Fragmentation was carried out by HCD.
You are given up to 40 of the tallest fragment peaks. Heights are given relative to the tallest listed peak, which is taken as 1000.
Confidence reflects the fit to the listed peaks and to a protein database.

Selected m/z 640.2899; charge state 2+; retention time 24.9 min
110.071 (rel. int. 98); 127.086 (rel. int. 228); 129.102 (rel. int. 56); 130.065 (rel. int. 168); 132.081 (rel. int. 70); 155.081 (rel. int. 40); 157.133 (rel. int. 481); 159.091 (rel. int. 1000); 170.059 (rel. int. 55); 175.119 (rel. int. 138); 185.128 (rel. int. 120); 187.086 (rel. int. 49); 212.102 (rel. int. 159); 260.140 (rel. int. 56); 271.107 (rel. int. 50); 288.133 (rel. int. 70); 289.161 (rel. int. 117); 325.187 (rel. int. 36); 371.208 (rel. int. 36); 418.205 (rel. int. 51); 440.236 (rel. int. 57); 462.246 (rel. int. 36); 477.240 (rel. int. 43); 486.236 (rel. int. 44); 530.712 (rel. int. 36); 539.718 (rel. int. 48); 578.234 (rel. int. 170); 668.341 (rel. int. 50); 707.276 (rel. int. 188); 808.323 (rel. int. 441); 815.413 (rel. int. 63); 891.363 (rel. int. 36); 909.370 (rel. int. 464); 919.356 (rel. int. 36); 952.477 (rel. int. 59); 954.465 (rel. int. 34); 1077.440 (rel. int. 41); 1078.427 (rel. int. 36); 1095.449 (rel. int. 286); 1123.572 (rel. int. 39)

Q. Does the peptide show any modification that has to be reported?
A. Yes, record carbamidomethylation on C7.

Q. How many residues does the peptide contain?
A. Its length is 10 residues.

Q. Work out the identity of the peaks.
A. imm(W) at 159.091 | a2 at 157.133 | y7 at 909.370 | y6 at 808.323 | y8 at 1095.449 | y5 at 707.276 | y4 at 578.234 | y1 at 175.119 | b2 at 185.128 | y2 at 289.161 | int WT at 288.133 | int WT-CO at 260.140 | y3 at 418.205 | y8-NH3^2 at 539.718 | y8-H2O at 1077.440 | b3 at 371.208 | y8-NH3 at 1078.427 | y7-H2O at 891.363

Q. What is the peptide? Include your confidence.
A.
1. AIWTTEC(+57.02)ENR, almost certain, 99%

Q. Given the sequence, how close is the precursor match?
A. From the calculated m/z, 640.2904, an error of -0.8 ppm follows.

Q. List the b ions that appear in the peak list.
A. b2 and b3.

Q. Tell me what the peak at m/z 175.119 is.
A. The ion y1 gives the peak at m/z 175.119; it corresponds to the last residue (R), charge 1+.

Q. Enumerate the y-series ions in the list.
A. y1, y2, y3, y4, y5, y6, y7 and y8.